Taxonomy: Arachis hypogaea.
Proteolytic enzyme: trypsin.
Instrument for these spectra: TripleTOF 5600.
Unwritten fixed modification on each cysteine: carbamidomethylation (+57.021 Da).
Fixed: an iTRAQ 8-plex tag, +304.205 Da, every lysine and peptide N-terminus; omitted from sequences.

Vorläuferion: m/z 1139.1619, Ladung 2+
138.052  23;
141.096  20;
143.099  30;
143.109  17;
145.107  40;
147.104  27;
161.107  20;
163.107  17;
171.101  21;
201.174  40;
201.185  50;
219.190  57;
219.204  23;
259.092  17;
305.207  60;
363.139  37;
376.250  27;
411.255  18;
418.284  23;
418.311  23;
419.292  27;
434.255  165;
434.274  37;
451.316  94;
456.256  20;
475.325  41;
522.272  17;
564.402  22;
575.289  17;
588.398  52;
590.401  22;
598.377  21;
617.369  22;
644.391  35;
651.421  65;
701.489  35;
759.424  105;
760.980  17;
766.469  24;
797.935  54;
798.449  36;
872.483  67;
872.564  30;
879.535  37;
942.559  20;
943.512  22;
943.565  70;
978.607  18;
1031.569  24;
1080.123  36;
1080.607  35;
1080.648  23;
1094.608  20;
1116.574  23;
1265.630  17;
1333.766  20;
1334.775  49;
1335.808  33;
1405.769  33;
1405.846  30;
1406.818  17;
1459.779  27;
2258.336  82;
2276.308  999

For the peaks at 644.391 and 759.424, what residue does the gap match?
They sit 115.033 apart, and that matches aspartate (D) (residue mass 115.027).

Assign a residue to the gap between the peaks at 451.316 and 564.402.
The residue matching the gap of 113.086 is leucine or isoleucine (L/I), residue mass 113.084.

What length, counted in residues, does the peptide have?
16 residues.

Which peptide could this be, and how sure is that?
- EPLDIAPGTTVIDSLK [0.99]

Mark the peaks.
434.26 -> b1 | 759.42 -> b4 | 451.32 -> y1 | 1334.78 -> y10 | 879.54 -> y5 | 644.39 -> b3 | 1405.85 -> y11 | 766.47 -> y4 | 564.40 -> y2 | 978.61 -> y6

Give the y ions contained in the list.
y1, y2, y4, y5, y6, y10 and y11.